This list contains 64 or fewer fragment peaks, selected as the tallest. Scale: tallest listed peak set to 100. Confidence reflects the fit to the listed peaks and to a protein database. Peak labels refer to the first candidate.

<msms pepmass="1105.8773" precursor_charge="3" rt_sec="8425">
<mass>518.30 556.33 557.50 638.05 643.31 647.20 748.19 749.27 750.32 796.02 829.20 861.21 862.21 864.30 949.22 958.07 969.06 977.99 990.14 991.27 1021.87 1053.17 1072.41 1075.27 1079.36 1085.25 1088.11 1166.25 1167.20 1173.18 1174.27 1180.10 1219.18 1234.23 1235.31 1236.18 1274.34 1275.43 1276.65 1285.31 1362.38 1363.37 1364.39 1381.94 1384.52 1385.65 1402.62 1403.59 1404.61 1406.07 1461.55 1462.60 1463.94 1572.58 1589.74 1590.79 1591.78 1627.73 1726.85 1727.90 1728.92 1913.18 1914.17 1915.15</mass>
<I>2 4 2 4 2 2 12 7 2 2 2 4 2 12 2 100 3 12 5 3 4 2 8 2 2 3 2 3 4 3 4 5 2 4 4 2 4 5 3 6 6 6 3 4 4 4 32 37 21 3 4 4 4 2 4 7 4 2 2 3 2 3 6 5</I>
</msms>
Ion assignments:
ion	m/z
y4	518.30
y5	647.20
y6	748.19
y7	861.21
y11	1362.38
y12	1461.55
y13	1589.74
y18(2+)	1072.41
b3	556.33
b4	643.31
b5	829.20
b9	1274.34
b10	1402.62
b12	1627.73
b13	1726.85
b13(2+)	864.30
b15(2+)	977.99
y13-17	1572.58
b10-18	1384.52
b3 M+1	557.50
y6 M+1	749.27
y7 M+1	862.21
Peptide call: (+229.16)-NLVSWESQTQPQVQVQDEEITEDDLR (99%)
Molecular formula: C138[13C]4H224N37[15N]O53
Bond coverage: 14 of 25
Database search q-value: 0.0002
Organism: Homo sapiens
Neutral mass: 3314.610 Da
Order not shown by the fragments: N1-V3, E6-Q8, P11-Q12, Q16-E19, D23-R26

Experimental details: Species of origin: Homo sapiens. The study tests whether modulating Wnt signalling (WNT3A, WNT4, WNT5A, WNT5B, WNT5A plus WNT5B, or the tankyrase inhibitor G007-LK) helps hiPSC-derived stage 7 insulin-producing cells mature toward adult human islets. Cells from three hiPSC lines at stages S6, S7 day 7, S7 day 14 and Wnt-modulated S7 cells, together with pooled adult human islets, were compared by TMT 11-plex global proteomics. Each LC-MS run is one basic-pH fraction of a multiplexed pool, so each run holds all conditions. The peptides come from proteins digested with trypsin. The instrument in this experiment was Orbitrap Fusion; ions were fragmented by CID. Fragment tolerance: 0.5 m/z.